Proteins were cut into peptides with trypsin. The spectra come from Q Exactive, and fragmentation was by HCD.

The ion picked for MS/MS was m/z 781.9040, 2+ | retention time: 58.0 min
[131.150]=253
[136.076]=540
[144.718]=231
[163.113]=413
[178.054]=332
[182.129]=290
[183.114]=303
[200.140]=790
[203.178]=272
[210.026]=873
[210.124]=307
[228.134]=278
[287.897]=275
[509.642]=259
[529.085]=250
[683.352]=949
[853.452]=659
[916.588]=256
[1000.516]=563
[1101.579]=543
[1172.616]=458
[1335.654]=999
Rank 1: QVYATFGIPFYTR, probability 0.99
Share of listed intensity explained: 60%; Cleavages seen: 6 of 12; Neutral mass: 1561.793 Da; Residues the ladder does not order: Q1-V2, G7-I8, P9-R13
Labelled peaks: 136.076 = imm(Y), 200.140 = a2, 210.124 = b2-H2O, 228.134 = b2, 683.352 = y5, 853.452 = y7, 1000.516 = y8, 1101.579 = y9, 1172.616 = y10, 1335.654 = y11